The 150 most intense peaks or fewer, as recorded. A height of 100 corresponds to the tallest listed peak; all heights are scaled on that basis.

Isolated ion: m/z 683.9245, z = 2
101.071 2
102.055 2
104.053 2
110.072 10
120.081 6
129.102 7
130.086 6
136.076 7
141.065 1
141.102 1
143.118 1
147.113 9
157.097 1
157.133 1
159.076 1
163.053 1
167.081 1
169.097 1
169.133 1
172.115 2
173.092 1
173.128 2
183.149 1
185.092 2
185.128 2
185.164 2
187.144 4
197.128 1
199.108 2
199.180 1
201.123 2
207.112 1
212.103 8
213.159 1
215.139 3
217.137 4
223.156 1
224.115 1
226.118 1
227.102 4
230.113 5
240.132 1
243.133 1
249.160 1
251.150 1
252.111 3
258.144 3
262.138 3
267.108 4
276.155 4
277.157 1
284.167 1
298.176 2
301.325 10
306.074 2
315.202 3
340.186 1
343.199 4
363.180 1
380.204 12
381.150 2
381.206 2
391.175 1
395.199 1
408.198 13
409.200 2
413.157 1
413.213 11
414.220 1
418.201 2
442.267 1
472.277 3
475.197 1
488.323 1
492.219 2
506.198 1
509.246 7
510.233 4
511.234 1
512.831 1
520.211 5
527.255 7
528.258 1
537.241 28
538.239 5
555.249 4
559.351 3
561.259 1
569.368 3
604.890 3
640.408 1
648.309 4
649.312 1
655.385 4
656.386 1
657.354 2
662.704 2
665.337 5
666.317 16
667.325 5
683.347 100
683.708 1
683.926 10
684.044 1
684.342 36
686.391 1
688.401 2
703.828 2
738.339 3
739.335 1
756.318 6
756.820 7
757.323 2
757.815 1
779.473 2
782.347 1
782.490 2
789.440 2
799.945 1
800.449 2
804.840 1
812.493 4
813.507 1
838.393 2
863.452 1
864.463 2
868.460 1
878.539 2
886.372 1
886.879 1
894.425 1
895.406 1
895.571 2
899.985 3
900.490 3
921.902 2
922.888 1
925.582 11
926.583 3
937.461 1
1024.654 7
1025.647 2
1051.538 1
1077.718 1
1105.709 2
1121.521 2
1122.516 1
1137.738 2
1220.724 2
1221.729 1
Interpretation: GTALVLARLPLDK [99%]
Mods: none | Monoisotopic mass: 1365.8344 Da | Precursor mass error: +0.0 ppm | Intensity explained: 18% | Bonds covered: 9 of 12 | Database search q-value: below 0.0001 | Measured neutral mass: 1365.834 Da | Order not shown by the fragments: G1-T2, A7-R8, P10-L11
Fragment annotation: y8 = 925.582; precursor^2 = 683.926; y1 = 147.113; b3-H2O = 212.103; y9 = 1024.654; y1-H2O = 129.102; y1-NH3 = 130.086; b3 = 230.113; y7 = 812.493; b4 = 343.199; y2 = 262.138; y4 = 472.277; a4 = 315.202; y8+i = 926.583; y10^2 = 569.368; y11^2 = 604.890; b9 = 895.571; b12 = 1220.724; b8 = 782.490; y10 = 1137.738; b11 = 1105.709; b9-NH3 = 878.539; b2 = 159.076; b2-H2O = 141.065; b5 = 442.267; b12+i = 1221.729; a11 = 1077.718; y9^2 = 512.831

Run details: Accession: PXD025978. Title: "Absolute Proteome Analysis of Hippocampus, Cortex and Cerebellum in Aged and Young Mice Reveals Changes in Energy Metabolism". The sample analysed here came from Mus musculus. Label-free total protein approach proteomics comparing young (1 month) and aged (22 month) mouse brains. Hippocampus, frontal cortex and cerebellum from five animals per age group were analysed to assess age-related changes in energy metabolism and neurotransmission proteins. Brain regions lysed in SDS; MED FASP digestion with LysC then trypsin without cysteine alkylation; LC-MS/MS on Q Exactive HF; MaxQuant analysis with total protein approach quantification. Experimental condition: strain: C57BL/10J; extract: SDS lysate, MED FASP LysC and trypsin digest. The protein sample was treated with trypsin for digestion. MS/MS on Q Exactive HF, fragmentation by HCD.